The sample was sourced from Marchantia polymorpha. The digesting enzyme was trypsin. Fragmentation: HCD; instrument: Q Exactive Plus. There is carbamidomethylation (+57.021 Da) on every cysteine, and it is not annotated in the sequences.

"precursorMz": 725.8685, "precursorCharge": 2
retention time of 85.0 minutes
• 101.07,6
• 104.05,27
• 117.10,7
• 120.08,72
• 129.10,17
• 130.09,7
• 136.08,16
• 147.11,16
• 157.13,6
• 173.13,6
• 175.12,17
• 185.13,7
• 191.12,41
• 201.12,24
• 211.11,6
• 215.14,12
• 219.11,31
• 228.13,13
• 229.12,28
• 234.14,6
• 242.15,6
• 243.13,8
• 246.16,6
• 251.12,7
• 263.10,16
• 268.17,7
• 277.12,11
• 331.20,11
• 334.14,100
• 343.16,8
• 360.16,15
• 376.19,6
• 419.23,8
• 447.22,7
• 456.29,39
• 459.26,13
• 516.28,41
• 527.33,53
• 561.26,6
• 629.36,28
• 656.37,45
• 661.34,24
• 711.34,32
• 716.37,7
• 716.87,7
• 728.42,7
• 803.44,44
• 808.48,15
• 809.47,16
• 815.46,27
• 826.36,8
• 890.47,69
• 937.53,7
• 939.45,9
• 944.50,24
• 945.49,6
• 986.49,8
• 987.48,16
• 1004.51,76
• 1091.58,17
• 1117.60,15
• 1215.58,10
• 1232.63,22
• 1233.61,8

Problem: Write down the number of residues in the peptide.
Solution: Residues: 13.

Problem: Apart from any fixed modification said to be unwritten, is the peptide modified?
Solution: No, nothing to report.

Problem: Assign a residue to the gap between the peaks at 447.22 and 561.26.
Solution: The peaks are 114.04 apart, matching asparagine (N) with residue mass 114.04.

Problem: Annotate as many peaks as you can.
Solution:
y1: 175.12
y2: 246.16
y4: 456.29
y5: 527.33
y6: 656.37
y7: 803.44
y8: 890.47
y9: 1004.51
y10: 1117.60
y11: 1232.63
b2: 219.11
b3: 334.14
b4: 447.22
b5: 561.26
y9-H2O: 986.49
y9-NH3: 987.48
a2: 191.12
a4: 419.23
precursor-H2O^2: 716.87
internal IA-CO: 157.13
internal IA: 185.13
internal DL-CO: 201.12
internal LN: 228.13
internal DL: 229.12
internal FD: 263.10
internal FE: 277.12
internal DLN: 343.16
internal FDL: 376.19
imm F: 120.08

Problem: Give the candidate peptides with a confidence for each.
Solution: AFDLNSFEAPIAR [0.99]